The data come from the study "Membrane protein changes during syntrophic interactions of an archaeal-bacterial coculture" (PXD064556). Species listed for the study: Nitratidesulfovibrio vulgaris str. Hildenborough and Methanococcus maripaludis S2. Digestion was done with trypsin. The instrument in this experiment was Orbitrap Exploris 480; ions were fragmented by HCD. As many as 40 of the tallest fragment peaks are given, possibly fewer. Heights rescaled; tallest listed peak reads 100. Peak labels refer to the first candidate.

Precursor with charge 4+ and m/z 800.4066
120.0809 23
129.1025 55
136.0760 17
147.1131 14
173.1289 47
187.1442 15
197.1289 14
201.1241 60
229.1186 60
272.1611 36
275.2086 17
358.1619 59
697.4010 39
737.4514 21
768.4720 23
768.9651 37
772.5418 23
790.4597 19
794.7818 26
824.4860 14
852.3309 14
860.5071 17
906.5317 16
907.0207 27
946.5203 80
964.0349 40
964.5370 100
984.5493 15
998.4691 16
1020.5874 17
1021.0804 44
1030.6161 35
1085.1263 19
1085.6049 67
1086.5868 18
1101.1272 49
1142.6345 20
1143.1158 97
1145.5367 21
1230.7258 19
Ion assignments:
y1 +K: 147.1131
y9: 998.4691
y10 +F: 1145.5367
b2 +SL: 201.1241
b3 +A: 272.1611
y1-H2O: 129.1025
a2: 173.1289
Imm-F: 120.0809
Leading candidate: SLAITGEKPWDEIVINGMVFGEDGFKMSK
Chance of being right: 0.60
Could also be: other (prob. 0.40)
Observed mass: 3197.597 Da